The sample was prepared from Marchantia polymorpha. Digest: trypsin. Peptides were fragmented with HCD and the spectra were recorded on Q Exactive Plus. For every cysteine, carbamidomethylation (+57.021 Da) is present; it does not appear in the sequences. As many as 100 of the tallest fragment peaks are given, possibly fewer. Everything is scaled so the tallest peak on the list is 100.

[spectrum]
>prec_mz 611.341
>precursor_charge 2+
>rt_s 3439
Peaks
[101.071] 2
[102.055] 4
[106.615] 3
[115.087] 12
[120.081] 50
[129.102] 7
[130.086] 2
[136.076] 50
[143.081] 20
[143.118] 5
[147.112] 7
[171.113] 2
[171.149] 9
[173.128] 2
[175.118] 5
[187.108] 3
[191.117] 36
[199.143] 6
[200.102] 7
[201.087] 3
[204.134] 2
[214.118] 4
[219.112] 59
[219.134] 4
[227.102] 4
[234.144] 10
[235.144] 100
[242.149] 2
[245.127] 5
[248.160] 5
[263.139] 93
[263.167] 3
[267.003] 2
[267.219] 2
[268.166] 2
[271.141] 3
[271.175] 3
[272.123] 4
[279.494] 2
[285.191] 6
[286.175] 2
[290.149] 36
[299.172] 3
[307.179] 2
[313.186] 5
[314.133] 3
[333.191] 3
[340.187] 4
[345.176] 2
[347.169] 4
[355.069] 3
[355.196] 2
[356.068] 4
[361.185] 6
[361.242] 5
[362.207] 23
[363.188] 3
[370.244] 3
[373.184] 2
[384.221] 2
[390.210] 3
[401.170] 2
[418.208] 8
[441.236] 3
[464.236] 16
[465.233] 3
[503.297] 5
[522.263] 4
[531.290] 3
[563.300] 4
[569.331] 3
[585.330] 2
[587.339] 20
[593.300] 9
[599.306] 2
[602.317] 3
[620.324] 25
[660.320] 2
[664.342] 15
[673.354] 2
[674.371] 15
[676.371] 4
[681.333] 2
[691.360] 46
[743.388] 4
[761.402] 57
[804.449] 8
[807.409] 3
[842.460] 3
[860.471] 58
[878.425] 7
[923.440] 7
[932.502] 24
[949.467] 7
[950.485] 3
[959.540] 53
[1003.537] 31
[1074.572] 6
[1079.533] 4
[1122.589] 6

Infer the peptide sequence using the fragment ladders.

From precursor m/z 611.341 and charge 2+, the neutral mass comes to 1220.667 Da.

From the C-terminus, the y series, with water plus one proton (19.018) as its origin:
y1 147.112: +128.094 = K
y2 248.160: +101.048 = T
y3 361.242: +113.082 = L/I
y5 587.339: +226.097 = tentatively E + P, order unknown
y6 674.371: +87.032 = S
y7 761.402: +87.031 = S
y8 860.471: +99.069 = V
y9 959.540: +99.069 = V
Gap from the last y ion to MH+: 262.13 = tentatively V + Y, order unknown

For the b series, read from the N-terminus and start from a proton (1.007):
b2 263.139: +262.132 = tentatively V + Y, order unknown
b3 362.207: +99.068 = V

From these steps alone: <262.132>VVSS<226.097>LTK. Any L could be I.

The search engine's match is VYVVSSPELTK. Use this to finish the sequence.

- VY: calculated 262.132, observed 262.132
- PE: calculated 226.095, observed 226.097
Peptide mass: 1220.665 Da (calculated).

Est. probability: 99%
Assigned peaks: {"y_1": 147.112, "y_2": 248.160, "y_3": 361.242, "y_5": 587.339, "y_6": 674.371, "y_7": 761.402, "y_8": 860.471, "y_9": 959.540, "b_2": 263.139, "b_3": 362.207, "y_1-H2O": 129.102, "y_1-NH3": 130.086, "y_5-H2O": 569.331, "y_7-H2O": 743.388, "y_8-H2O": 842.460, "b_2-H2O": 245.127, "a_2": 235.144, "int. VV-CO": 171.149, "int. VS": 187.108, "int. VV": 199.143, "int. PE": 227.102, "int. VVS-H2O": 268.166, "int. SSP": 272.123, "int. VVS": 286.175, "int. SPE": 314.133, "int. PEL": 340.187, "int. PELT": 441.236, "immonium E": 102.055, "immonium Y": 136.076}
Probably mixed in: FAAAGIAGVTESK (2+), giving b_2 219.112, y_2 234.144, b_3 290.149, b_4 361.185, y_3 363.188, b_5 418.208, y_4 464.236, b_6 531.290, y_5 563.300, y_6 620.324, y_7 691.360, y_8 804.449, y_10 932.502, y_11 1003.537, y_12 1074.572